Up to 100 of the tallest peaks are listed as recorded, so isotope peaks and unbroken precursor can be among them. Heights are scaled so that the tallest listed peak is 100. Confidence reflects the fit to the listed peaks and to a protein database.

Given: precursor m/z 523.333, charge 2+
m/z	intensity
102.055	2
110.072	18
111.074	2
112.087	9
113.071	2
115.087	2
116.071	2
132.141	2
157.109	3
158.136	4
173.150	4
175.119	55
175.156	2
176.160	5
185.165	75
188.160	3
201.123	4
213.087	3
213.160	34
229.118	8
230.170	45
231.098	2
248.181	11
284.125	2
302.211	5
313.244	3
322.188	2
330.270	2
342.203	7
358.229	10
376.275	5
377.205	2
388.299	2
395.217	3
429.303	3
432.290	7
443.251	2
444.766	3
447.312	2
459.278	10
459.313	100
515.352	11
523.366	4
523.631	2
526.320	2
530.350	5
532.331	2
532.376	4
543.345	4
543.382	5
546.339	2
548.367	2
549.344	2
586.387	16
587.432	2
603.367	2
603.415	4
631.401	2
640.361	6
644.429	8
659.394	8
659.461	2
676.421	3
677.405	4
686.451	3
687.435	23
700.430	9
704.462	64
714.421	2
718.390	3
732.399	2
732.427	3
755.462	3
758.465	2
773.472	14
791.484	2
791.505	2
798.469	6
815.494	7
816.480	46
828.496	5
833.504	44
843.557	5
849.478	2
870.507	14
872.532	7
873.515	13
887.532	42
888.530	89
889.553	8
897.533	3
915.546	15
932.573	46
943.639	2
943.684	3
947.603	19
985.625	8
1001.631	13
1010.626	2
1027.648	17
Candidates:
- IVETAK(tmt)R (near certain)
Elemental formula: C43[13C]4H85N12[15N]O13
Calculated monoisotopic mass: 1044.6494 Da
Bond coverage: 6 of 6
Protein: Small ribosomal subunit protein uS10 (rpsJ, Q931G5)
Position in protein: 25-31
Order taken from the database: none
Fragment annotation:
E immonium 102.055
R-NH3 immonium 112.087
y_1-H2O 157.109
y_1 175.119
a_2 185.165
internal-VE-CO 201.123
internal-ET-H2O 213.087
b_2 213.160
internal-VE 229.118
whole tag 230.170
internal-ET 231.098
b_3 342.203
internal-AK(tmt) 429.303
b_4 443.251
y_2-NH3 515.352
internal-TAK(tmt) 530.350
y_2 532.376
y_3-NH3 586.387
y_3 603.415
internal-ETAK(tmt) 659.394
y_4-H2O 686.451
y_4-NH3 687.435
y_4 704.462
y_5-H2O 815.494
y_5-NH3 816.480
y_5 833.504
y_6-NH3 915.546
y_6 932.573

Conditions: The sample under study is from Staphylococcus aureus. Experimental condition: tmt mix: ticagrelor doses and temperatures (2D thermal proteome profiling). Protease used: trypsin. The instrument used was Q Exactive.